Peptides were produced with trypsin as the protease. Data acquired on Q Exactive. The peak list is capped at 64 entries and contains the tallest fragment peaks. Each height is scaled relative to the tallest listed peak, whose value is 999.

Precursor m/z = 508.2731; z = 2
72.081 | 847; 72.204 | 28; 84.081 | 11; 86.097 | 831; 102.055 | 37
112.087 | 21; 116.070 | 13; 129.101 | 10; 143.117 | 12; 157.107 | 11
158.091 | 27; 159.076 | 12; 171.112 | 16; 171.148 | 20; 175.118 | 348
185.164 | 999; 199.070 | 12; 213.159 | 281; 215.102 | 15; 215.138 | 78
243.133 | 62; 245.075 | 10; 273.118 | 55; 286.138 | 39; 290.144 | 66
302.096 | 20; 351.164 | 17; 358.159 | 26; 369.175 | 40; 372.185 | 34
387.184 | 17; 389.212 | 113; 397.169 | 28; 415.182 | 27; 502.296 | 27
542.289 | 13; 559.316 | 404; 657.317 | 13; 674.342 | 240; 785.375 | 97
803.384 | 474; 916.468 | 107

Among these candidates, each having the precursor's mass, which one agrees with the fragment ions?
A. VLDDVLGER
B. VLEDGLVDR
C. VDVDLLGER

Candidate B. Matches among the b and y ions: 5 for A, 9 for B and 4 for C.

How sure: 0.99
Marked peaks: {"72.081": "imm(V)", "86.097": "imm(L/I)", "102.055": "imm(E)", "112.087": "imm(R-NH3)", "143.117": "int GL-CO", "157.107": "y1-H2O", "158.091": "y1-NH3", "171.112": "int GL", "175.118": "y1", "185.164": "a2", "213.159": "b2", "215.102": "int VD", "215.138": "int LE-CO", "243.133": "int LE", "245.075": "int ED", "273.118": "y2-NH3", "286.138": "int DGL", "290.144": "y2", "302.096": "int EDG", "358.159": "int LED", "372.185": "y3-NH3", "389.212": "y3", "415.182": "int LEDG", "502.296": "y4", "542.289": "y5-NH3", "559.316": "y5", "657.317": "y6-NH3", "674.342": "y6", "785.375": "y7-H2O", "803.384": "y7", "916.468": "y8"}